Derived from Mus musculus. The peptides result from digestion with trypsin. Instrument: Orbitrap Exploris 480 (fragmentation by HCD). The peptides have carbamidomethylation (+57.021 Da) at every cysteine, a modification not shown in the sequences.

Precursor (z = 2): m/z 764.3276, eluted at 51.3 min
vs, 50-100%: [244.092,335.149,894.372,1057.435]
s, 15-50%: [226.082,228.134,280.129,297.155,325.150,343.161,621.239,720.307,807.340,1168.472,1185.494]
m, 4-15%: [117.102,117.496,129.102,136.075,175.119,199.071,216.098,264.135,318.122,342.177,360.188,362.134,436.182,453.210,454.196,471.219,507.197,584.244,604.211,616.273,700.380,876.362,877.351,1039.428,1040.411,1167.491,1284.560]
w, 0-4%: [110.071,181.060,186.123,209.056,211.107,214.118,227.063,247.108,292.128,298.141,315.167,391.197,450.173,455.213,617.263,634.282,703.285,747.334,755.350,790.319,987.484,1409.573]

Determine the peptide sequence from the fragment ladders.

For the precursor at m/z 764.3276 in charge state 2+, the neutral mass is 1526.641 Da.

y ions in order from the C-terminus, measured from water plus a proton (19.018):
y1 175.119: +156.101 = R
y2 335.149: +160.030 = C(+57.02)
y3 450.173: +115.024 = D
y4 507.197: +57.024 = G
y5 621.239: +114.042 = N
y6 720.307: +99.068 = V
y7 807.340: +87.033 = S
y8 894.372: +87.032 = S
y9 1057.435: +163.063 = Y
y10 1185.494: +128.059 = Q
y11 1284.560: +99.066 = V
MH+ minus the last y ion: 243.09 = a gap consistent with D + Q, or E + N, or G + W

From a start of one proton (1.007), the b ions read from the N-terminal end:
b2 244.092: +243.085 = a gap consistent with D + Q, or E + N, or G + W
b3 343.161: +99.069 = V
b4 471.219: +128.058 = Q
b5 634.282: +163.063 = Y

That gives {243.085}VQYSSVNGDCR; these steps do not settle the rest.

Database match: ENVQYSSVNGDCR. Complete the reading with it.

- EN: calculated 243.086, observed 243.085
Whole peptide: calculated 1526.642 Da, measured 1526.641.

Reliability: 0.99
Annotation: [(1057.435, "y9"), (894.372, "y8"), (335.149, "y2"), (244.092, "b2"), (1185.494, "y10"), (807.340, "y7"), (621.239, "y5"), (325.150, "b3-18"), (226.082, "b2-18"), (1168.472, "y10-17"), (343.161, "b3"), (228.134, "int(VQ)"), (720.307, "y6"), (507.197, "y4"), (175.119, "y1"), (1284.560, "y11"), (342.177, "int(NVQ)"), (604.211, "y5-17"), (453.210, "b4-18"), (584.244, "y10-18^2"), (1040.411, "y9-17"), (216.098, "a2"), (616.273, "b5-18"), (877.351, "y8-17"), (471.219, "b4"), (1039.428, "y9-18"), (1167.491, "y10-18"), (318.122, "y2-17"), (876.362, "y8-18"), (136.075, "imm. Y"), (264.135, "int(QY-28)"), (454.196, "b4-17"), (292.128, "int(QY)"), (227.063, "b2-17"), (186.123, "int(NV-28)"), (214.118, "int(NV)"), (315.167, "a3"), (790.319, "y7-17"), (634.282, "b5"), (450.173, "y3"), (703.285, "y6-17"), (391.197, "int(VQY)")]